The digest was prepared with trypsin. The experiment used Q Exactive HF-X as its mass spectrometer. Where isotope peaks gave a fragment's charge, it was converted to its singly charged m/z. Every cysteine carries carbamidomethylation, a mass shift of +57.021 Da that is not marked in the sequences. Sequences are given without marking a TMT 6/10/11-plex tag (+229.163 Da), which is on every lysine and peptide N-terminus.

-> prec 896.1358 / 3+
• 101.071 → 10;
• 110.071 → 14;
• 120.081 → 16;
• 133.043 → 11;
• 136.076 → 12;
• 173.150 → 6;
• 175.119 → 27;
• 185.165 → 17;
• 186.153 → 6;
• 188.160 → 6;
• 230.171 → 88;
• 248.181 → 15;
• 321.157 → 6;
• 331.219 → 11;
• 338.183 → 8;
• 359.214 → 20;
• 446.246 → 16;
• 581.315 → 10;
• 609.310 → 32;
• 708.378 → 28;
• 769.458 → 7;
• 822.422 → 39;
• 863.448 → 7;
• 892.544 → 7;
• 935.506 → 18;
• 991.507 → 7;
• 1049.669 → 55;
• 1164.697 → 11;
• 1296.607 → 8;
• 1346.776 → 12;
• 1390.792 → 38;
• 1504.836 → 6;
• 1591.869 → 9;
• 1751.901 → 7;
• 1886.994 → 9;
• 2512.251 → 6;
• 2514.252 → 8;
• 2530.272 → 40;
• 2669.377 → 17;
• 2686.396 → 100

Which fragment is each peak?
{"imm Q": 101.071, "imm C(cam)": 133.043, "imm Y": 136.076, "y1": 175.119, "intact tag": 230.171, "y2-NH3": 321.157, "a1": 331.219, "y2": 338.183, "b1": 359.214, "b2": 446.246, "a3": 581.315, "b3": 609.310, "b4": 708.378, "b5": 822.422, "b6": 935.506, "y6": 1049.669, "y7": 1164.697, "b9": 1296.607, "y9": 1390.792, "y10": 1504.836, "y11": 1591.869, "y12": 1751.901, "precursor": 2686.396}

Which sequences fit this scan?
1. ESYVNLCSNPEDKLQIYR, probability 99%

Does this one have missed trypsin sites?
1 missed, following K13.

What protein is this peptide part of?
Cullin-5 (CUL5, Q93034), residues 182 to 199.

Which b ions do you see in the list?
b1, b2, b3, b4, b5, b6 and b9.